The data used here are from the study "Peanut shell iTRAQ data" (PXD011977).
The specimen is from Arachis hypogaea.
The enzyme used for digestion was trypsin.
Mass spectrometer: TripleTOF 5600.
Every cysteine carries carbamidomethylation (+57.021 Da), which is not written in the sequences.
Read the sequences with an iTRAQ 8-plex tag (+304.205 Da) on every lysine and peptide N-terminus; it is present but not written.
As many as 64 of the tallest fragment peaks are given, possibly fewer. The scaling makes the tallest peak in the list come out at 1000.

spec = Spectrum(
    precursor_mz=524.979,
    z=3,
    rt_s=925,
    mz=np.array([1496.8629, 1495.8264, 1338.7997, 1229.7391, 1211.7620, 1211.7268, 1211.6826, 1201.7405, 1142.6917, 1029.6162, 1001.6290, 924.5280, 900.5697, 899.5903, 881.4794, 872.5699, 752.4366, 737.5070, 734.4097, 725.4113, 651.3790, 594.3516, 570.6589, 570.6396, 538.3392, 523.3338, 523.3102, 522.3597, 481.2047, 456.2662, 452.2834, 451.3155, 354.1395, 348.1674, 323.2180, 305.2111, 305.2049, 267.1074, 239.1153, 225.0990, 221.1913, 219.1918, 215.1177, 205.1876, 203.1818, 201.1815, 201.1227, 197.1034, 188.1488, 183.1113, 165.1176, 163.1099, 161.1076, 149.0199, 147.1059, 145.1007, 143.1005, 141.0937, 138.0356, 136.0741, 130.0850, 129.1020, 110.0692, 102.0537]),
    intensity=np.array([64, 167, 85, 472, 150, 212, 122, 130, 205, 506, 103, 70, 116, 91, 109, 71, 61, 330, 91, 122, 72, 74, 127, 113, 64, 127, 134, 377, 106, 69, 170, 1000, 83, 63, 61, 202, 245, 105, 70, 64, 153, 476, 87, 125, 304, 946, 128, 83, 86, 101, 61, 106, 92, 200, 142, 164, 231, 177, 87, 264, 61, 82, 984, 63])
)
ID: FAAGTEAVAK
Match probability: 99%
Chemical formula: C57[13C]14H117N17[15N]2O20; Explained intensity: 18%; Neutral mass: 1571.915 Da
Labelled peaks: 451.3155 is y1; 522.3597 is y2; 452.2834 is b1; 523.3102 is b2; 594.3516 is b3; 651.3790 is b4; 752.4366 is b5; 881.4794 is b6; 734.4097 is b5-H2O